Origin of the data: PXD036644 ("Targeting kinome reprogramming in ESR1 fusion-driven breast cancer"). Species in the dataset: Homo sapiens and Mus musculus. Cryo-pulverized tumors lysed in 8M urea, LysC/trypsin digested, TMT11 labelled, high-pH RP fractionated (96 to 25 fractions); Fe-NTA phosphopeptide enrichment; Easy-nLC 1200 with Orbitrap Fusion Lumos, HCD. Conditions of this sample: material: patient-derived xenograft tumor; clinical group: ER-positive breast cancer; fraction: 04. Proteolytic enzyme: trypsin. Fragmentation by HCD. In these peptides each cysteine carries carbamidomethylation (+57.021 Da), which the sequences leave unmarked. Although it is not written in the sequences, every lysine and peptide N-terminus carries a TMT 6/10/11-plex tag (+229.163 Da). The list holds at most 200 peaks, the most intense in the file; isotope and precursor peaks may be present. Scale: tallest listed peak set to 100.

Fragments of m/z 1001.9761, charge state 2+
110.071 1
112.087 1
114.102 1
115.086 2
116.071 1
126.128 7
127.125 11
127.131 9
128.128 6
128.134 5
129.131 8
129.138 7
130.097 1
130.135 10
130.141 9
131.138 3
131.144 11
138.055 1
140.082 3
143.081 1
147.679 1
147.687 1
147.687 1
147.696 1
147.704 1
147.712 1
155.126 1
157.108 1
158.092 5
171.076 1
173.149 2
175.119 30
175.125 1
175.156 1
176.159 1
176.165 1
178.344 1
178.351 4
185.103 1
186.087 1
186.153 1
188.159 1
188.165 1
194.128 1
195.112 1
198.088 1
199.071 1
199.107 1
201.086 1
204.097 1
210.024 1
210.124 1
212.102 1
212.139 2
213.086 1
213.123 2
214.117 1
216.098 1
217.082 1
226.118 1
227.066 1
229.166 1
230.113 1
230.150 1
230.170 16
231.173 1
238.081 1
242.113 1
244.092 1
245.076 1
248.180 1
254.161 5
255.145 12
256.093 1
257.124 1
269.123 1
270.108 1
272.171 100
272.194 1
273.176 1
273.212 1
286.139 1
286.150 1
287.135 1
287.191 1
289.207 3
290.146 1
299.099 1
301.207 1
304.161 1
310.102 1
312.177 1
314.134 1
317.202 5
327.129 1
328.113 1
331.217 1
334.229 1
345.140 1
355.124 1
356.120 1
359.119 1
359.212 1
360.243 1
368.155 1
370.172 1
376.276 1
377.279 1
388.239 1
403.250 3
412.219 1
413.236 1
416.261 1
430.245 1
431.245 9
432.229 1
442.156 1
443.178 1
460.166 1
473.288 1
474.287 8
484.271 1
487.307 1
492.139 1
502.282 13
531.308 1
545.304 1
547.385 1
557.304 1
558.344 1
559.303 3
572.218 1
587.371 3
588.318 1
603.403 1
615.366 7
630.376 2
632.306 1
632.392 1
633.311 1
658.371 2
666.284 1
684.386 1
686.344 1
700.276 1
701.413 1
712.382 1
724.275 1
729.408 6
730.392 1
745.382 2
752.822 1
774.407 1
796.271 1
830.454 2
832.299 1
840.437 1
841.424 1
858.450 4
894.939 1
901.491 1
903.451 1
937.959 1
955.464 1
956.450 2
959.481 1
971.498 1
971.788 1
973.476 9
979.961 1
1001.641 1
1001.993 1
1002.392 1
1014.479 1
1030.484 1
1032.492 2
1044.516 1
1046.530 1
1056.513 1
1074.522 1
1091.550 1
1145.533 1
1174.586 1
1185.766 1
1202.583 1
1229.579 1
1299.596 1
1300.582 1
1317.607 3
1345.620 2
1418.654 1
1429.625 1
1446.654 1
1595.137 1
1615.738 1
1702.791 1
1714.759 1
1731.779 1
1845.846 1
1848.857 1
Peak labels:
- 112.087: Imm-R-NH3
- 126.128: tag reporter
- 127.125: tag reporter
- 127.131: tag reporter
- 128.128: tag reporter
- 128.134: tag reporter
- 129.131: tag reporter
- 129.138: tag reporter
- 130.135: tag reporter
- 130.141: tag reporter
- 131.138: tag reporter
- 131.144: tag reporter
- 157.108: y1-H2O
- 158.092: y1-NH3
- 175.119: y1
- 186.087: int NA
- 199.071: int DT-H2O
- 212.102: int TQ-H2O
- 213.086: int DP
- 216.098: int NE-CO
- 217.082: int DT
- 227.066: int ED-H2O
- 230.113: int TQ
- 230.170: cleaved tag
- 231.173: cleaved tag isotope
- 244.092: int NE
- 245.076: int ED
- 254.161: y2-H2O
- 255.145: y2-NH3
- 270.108: int GDP
- 272.171: y2
- 273.176: y2 isotope
- 286.139: int LGD
- 289.207: a1
- 317.202: b1
- 327.129: int DTQ-H2O
- 345.140: int DTQ
- 359.119: int NED
- 370.172: y3-NH3
- 403.250: a2
- 413.236: b2-H2O
- 431.245: b2
- 460.166: int NEDT
- 474.287: a3
- 484.271: b3-H2O
- 502.282: b3
- 557.304: y5
- 587.371: a4
- 615.366: b4
- 686.344: y6
- 701.413: a5
- 712.382: b5-NH3
- 729.408: b5
- 830.454: a6
- 840.437: b6-H2O
- 841.424: b6-NH3
- 858.450: b6
- 955.464: b7-H2O
- 956.450: b7-NH3
- 973.476: b7
- 1030.484: y9
- 1046.530: a8
- 1056.513: b8-H2O
- 1074.522: b8
- 1174.586: a9
- 1202.583: b9
- 1299.596: b10-H2O
- 1300.582: b10-NH3
- 1317.607: b10
- 1418.654: a11
- 1429.625: b11-NH3
- 1446.654: b11
- 1714.759: b14-NH3
- 1731.779: b14
Sequence: SNALNEDTQDELGDPR
P(correct): 99%
Runners-up: n/a
Matched intensity: 78%
Observed mass: 2001.938 Da
Cleavage: one end was not made by the enzyme
Residues whose order the peaks leave open: L12-D14